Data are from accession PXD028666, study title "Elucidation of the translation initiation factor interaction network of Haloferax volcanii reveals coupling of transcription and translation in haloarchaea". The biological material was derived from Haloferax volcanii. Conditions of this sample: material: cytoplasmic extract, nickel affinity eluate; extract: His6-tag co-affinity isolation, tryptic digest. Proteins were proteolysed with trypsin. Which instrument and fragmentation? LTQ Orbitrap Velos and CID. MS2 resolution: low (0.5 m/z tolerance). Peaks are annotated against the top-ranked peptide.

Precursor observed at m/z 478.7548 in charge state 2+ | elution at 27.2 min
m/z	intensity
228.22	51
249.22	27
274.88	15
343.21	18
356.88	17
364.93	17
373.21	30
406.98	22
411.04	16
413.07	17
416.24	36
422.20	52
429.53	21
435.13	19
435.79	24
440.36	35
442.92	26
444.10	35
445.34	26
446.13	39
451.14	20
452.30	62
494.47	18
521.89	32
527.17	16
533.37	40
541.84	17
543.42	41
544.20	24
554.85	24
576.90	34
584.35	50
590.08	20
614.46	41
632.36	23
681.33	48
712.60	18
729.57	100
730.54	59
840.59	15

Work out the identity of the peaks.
[(373.21, "y3"), (543.42, "y5"), (614.46, "y6"), (729.57, "y7"), (429.53, "y8(2+)"), (228.22, "b2"), (343.21, "b3"), (584.35, "b6"), (712.60, "b7"), (730.54, "y7 M+1")]

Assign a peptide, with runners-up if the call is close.
VQDAGLKPE
Confidence: almost certain, 99%
Could also be: none in contention

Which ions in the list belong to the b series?
b2, b3, b6 and b7.